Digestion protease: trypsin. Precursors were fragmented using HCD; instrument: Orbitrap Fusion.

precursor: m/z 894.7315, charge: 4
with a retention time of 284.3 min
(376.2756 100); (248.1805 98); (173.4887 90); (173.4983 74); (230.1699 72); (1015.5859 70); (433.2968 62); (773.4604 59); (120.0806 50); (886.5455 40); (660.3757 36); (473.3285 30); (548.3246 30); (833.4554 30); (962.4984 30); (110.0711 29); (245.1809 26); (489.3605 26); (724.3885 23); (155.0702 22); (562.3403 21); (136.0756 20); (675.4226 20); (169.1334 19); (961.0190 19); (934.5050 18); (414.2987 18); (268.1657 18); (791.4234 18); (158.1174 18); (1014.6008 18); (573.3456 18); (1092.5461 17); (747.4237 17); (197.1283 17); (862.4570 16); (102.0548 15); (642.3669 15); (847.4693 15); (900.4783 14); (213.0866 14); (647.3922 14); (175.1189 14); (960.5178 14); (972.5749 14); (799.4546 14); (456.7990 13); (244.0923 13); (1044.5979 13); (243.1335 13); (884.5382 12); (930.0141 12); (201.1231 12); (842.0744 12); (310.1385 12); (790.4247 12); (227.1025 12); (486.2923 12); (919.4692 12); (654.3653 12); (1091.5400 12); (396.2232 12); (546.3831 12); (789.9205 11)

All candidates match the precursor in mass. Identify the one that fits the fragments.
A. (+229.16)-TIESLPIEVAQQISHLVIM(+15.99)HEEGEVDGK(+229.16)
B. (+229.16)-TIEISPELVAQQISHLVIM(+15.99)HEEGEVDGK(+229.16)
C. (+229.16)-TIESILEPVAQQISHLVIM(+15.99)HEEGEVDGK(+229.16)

Selected: C, (+229.16)-TIESILEPVAQQISHLVIM(+15.99)HEEGEVDGK(+229.16).

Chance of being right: 0.99
Peak identities:
y1	376.2756
y2	433.2968
y3	548.3246
y4	647.3922
y6	833.4554
y7	962.4984
y8	1091.5400
y14++	919.4692
b3	573.3456
b4	660.3757
b5	773.4604
b6	886.5455
b7	1015.5859
b17++	1044.5979
b4-H2O	642.3669
b15-NH3++	930.0141
int PVA	268.1657
int PVAQ	396.2232
Imm-E	102.0548
Imm-H	110.0711
whole tag	230.1699